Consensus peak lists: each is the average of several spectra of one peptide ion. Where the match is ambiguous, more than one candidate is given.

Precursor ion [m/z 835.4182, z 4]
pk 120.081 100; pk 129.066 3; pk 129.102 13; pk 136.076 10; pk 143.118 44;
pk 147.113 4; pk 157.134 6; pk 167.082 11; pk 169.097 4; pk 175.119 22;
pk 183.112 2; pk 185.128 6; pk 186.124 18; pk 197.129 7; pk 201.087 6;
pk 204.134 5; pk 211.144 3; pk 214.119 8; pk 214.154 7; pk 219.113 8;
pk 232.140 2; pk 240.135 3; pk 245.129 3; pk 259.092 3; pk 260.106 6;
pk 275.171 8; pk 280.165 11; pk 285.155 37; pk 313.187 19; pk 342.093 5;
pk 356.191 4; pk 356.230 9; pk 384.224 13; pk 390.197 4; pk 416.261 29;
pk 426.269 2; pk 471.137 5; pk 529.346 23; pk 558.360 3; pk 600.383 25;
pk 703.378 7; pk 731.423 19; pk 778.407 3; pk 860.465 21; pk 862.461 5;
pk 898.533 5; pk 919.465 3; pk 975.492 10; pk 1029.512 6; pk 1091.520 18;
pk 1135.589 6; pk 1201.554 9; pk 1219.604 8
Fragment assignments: 120.081 -> immonium F | 129.066 -> int GA | 143.118 -> a2 | 157.134 -> int AL-CO | 175.119 -> y1 | 185.128 -> int AL | 186.124 -> int NV-CO | 214.119 -> int NV | 219.113 -> int FA | 260.106 -> int MQ | 285.155 -> b3 | 313.187 -> int ALGA | 356.230 -> a4 | 384.224 -> b4 | 416.261 -> y4 | 529.346 -> y5 | 600.383 -> y6 | 731.423 -> y7 | 860.465 -> y8 | 975.492 -> y9 | 1201.554 -> y11-NH3
Suggested sequence: GLNVMQN[+0.9840]LLTAHPDVQAVFAQN[+0.9840]DEMALGALR
Match probability: 0.90
Modifications: deamidation on N7 and deamidation on N22
Chemical formula: C144H232N40O47S2
Cleavages seen: 9 of 30
Species: Escherichia coli
Residues whose order the peaks leave open: G1-N3, M5-N22, G28-L30

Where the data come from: Species sampled: Escherichia coli. Peptides were fragmented with HCD.